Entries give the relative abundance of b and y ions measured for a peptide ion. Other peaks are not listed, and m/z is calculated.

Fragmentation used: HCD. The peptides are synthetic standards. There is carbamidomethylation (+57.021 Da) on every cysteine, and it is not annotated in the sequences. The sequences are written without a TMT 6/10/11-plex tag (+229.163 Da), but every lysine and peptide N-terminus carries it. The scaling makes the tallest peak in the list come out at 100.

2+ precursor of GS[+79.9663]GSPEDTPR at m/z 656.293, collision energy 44
175.1190 72 y1+
272.1717 45 y2+
287.1917 22 b1+
373.2194 100 y3+
488.2463 18 y4+
598.2435 7 b4+
714.3417 15 y6+
858.3952 8 y8+

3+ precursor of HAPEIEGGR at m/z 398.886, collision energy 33
175.1190 14 y1+
184.1182 12 b1++
219.6367 6 b2++
232.1404 3 y2+
266.1479 2 y5++
268.1631 12 b3++
289.1619 43 y3+
332.6844 37 b4++
367.2291 70 b1+
379.1956 20 y7++
389.2265 2 b5++
418.2045 65 y4+
438.2662 100 b2+
453.7478 1 b6++
531.2885 54 y5+
660.3311 29 y6+
664.3616 29 b4+
757.3839 11 y7+
777.4457 1 b5+

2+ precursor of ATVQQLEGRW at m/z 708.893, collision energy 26
205.0972 12 y1+
301.2073 34 b1+
361.1983 5 y2+
402.2550 22 b2+
418.2197 87 y3+
501.3234 33 b3+
547.2623 9 y4+
606.8485 98 b9++
629.3820 32 b4+
660.3464 11 y5+
757.4406 48 b5+
788.4050 16 y6+
870.5247 33 b6+
916.4636 23 y7+
999.5672 100 b7+
1015.5320 21 y8+
1056.5887 11 b8+
1116.5796 48 y9+

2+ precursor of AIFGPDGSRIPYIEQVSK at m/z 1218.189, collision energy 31
376.2757 33 y1+
414.2914 17 b2+
463.3078 17 y2+
803.4617 100 y12++
830.4610 50 b6+
1192.6775 17 y8+

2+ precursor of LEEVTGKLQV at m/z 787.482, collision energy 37
343.2543 68 b1+
472.2969 64 b2+
601.3395 90 b3+
608.3711 100 b7++
664.9131 77 b8++
700.4079 57 b4+
716.4868 15 y4+
728.9424 94 b9++
773.5082 46 y5+
801.4556 37 b5+
858.4770 15 b6+
874.5559 59 y6+
973.6243 26 y7+
1102.6670 27 y8+
1231.7096 35 y9+